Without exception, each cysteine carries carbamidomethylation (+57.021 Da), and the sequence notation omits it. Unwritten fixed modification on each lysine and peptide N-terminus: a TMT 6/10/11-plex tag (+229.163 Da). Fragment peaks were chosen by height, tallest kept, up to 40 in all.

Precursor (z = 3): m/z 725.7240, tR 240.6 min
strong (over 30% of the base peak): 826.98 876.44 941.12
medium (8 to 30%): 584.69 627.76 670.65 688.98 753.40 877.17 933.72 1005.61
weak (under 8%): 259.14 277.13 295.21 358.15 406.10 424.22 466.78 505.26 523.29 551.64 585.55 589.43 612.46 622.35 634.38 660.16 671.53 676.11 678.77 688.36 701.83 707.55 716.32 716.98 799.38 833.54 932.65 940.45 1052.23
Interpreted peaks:
295.21  y2 +EF
424.22  y3 +E
523.29  y4 +V
799.38  y6 +EF
622.35  y8++ +SK
589.43  b3 +VFI
833.54  b5 +ED
932.65  b6 +V
688.98  b8++ +SK
753.40  b9++ +E
826.98  b10++ +F
876.44  b11++ +V
941.12  b12++ +E
1005.61  b13++ +E
277.13  y2-H2O
505.26  y4-H2O
Match: VFIEDVSKEFVEEF (confidence 99%)
Formula: C97[13C]8H157N17[15N]2O30 | Mass error: -2.3 ppm | Bonds covered: 9 of 13 | Peptide ends: one end was not made by the enzyme | Order not fixed by the main ion series: V1-I3, E4-D5, S7-K8

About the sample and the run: Taxon: Rattus norvegicus. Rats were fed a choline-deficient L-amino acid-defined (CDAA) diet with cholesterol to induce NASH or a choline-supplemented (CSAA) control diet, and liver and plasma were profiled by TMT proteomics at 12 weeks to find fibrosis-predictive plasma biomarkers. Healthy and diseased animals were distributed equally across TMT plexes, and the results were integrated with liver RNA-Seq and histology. Experimental condition: strain: Han Wistar (RjHan:WI); time: 12 weeks on diet; diet: CDAA and CSAA animals mixed in one TMT plex. Enzyme: trypsin. The spectra come from Orbitrap Fusion Lumos, and fragmentation was by CID. Fragment masses are of low resolution, good to about 0.5 m/z.